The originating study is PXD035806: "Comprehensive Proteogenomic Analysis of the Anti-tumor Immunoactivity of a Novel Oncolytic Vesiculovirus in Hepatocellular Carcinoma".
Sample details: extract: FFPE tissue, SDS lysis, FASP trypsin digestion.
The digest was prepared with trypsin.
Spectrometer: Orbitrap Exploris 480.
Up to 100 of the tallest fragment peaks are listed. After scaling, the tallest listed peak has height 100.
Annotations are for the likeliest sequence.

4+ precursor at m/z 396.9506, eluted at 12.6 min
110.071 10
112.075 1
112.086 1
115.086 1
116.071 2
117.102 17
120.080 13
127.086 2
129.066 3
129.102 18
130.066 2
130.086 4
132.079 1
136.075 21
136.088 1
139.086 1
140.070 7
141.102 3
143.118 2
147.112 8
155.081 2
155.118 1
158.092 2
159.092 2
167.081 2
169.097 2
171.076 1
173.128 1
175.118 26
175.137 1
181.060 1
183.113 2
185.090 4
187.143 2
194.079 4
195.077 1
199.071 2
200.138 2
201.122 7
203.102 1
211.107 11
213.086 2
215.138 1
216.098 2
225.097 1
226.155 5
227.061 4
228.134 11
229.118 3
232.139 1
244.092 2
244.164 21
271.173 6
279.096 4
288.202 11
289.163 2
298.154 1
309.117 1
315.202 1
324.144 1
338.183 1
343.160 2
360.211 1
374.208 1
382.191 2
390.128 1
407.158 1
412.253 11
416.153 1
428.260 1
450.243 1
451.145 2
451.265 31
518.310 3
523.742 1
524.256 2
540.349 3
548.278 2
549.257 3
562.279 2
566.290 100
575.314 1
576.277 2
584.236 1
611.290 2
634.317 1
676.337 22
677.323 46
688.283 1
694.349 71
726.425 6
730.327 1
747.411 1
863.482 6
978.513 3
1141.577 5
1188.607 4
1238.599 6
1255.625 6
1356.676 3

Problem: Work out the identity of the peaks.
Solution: 110.071: H immonium | 129.102: y1-H2O | 130.086: y1-NH3 | 136.075: Y immonium | 147.112: y1 | 159.092: W immonium | 201.122: a2 | 211.107: b2-H2O | 226.155: y2-H2O | 229.118: b2 | 244.164: y2 | 315.202: y3 | 412.253: y4 | 416.153: YDH internal | 540.349: y5 | 562.279: y9-H2O^2+ | 726.425: y6 | 863.482: y7 | 978.513: y8 | 1141.577: y9 | 1238.599: y10-NH3 | 1255.625: y10 | 1356.676: y11

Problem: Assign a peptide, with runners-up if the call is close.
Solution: VETNYDHWKPAPK - very high, 99%

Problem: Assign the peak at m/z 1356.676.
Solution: The ion observed at m/z 1356.676 is y11. It represents the last 11 residues (TNYDHWKPAPK), charge 1+.

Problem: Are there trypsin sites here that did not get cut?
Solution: It has none.